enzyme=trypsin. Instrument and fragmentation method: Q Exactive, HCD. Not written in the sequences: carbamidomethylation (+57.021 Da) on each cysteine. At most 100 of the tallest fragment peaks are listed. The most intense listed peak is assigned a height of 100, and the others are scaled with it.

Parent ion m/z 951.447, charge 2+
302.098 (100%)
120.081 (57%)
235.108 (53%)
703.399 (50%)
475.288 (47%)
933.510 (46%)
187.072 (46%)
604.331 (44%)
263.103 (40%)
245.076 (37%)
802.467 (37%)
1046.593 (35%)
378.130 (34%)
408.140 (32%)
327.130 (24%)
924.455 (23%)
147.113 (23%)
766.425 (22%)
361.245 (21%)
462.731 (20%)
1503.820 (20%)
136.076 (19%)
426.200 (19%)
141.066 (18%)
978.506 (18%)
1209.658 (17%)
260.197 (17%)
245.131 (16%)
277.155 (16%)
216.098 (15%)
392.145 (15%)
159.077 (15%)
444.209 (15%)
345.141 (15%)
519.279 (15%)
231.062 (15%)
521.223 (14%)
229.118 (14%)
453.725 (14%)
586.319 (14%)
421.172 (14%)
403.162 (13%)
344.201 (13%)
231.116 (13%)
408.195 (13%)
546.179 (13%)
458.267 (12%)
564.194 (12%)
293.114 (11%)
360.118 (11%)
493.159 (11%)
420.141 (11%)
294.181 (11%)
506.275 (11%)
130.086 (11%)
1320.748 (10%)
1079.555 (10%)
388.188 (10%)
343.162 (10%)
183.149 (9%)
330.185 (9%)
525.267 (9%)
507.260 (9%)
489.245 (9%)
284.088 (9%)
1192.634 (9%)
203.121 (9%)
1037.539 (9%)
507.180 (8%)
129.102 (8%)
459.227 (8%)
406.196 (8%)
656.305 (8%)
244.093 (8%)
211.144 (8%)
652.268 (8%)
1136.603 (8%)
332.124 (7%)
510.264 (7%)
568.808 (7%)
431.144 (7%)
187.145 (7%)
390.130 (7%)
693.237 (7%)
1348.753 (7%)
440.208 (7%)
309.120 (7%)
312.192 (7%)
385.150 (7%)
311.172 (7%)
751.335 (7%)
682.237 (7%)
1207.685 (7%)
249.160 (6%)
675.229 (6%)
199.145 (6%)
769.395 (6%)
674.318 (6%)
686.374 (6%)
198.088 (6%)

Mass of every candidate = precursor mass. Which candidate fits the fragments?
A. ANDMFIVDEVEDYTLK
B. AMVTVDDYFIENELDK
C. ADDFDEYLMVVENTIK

Option C: ADDFDEYLMVVENTIK. How many b and y ions does each candidate match? 3 for A, 1 for B and 14 for C.

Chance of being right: 0.99
Peaks accounted for: 147.113 -> y1; 260.197 -> y2; 361.245 -> y3; 475.288 -> y4; 604.331 -> y5; 703.399 -> y6; 802.467 -> y7; 933.510 -> y8; 1046.593 -> y9; 1209.658 -> y10; 187.072 -> b2; 302.098 -> b3; 564.194 -> b5; 693.237 -> b6; 129.102 -> y1-18; 130.086 -> y1-17; 586.319 -> y5-18; 686.374 -> y6-17; 1192.634 -> y10-17; 284.088 -> b3-18; 546.179 -> b5-18; 675.229 -> b6-18; 159.077 -> a2; 198.088 -> internal-NT-18; 199.145 -> internal-VV; 203.121 -> internal-MV-28; 216.098 -> internal-NT; 229.118 -> internal-VE; 231.062 -> internal-DD; 231.116 -> internal-MV; 235.108 -> internal-DF-28; 244.093 -> internal-EN; 245.076 -> internal-DE; 245.131 -> internal-LM; 249.160 -> internal-YL-28; 263.103 -> internal-DF; 277.155 -> internal-YL; 293.114 -> internal-EY; 327.130 -> internal-ENT-18; 330.185 -> internal-MVV; 343.162 -> internal-VEN; 344.201 -> internal-LMV; 345.141 -> internal-ENT; 378.130 -> internal-DDF; 388.188 -> internal-EYL-18; 390.130 -> internal-DEY-18; 392.145 -> internal-FDE; 406.196 -> internal-EYL; 408.140 -> internal-DEY; 408.195 -> internal-YLM; 444.209 -> internal-VENT; 459.227 -> internal-MVVE; 493.159 -> internal-DDFD; 521.223 -> internal-DEYL; 120.081 -> F immonium; 136.076 -> Y immonium